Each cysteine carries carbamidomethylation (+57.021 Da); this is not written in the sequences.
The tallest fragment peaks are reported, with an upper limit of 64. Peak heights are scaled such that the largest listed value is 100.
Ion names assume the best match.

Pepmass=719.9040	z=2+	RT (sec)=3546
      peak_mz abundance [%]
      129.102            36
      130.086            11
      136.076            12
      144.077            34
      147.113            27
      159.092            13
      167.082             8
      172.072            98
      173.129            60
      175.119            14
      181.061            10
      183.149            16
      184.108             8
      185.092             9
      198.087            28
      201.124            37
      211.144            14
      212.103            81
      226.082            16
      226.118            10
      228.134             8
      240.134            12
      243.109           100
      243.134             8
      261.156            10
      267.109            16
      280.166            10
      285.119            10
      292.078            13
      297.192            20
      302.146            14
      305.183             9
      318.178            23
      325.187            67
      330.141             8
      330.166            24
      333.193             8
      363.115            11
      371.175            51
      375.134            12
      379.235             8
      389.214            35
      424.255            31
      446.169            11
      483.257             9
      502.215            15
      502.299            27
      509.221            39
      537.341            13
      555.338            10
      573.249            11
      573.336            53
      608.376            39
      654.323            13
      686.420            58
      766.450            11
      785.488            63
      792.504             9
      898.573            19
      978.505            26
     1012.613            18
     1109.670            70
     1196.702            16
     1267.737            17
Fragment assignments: 147.113 y1, 261.156 y2, 318.178 y3, 389.214 y4, 502.299 y5, 573.336 y6, 686.420 y7, 785.488 y8, 898.573 y9, 1012.613 y10, 1109.670 y11, 555.338 y11 2+, 1196.702 y12, 1267.737 y13, 172.072 b1, 243.109 b2, 330.141 b3, 654.323 b6, 129.102 y1-H2O, 130.086 y1-NH3, 226.082 b2-NH3, 144.077 a1, 302.146 a3, 167.082 internal-SP-H2O, 184.108 internal-PN-CO, 185.092 internal-SP, 212.103 internal-PN, 228.134 internal-NI, 325.187 internal-PNI, 424.255 internal-PNIV, 537.341 internal-PNIVI, 608.376 internal-PNIVIA
Candidate sequences:
- (carb)-QASPNIVIALAGNK	near certain, 99%
Modifications: carbamylation on the N-terminus; Molecular formula: C62H107N19O20; Intensity explained: 65%; Taxon: Homo sapiens; Measured neutral mass: 1437.793 Da

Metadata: The sample is from Homo sapiens. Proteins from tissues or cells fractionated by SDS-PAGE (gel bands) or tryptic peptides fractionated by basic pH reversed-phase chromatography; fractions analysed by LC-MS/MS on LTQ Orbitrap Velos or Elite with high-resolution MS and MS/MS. Conditions of this sample: clinical group: histologically normal; time: adult; material: monocytes; extract: basic reversed-phase peptide fractionation; method: basic reversed-phase fractionation, LTQ Orbitrap Elite; fraction: 19. Digest: trypsin. How were the ions fragmented? By HCD.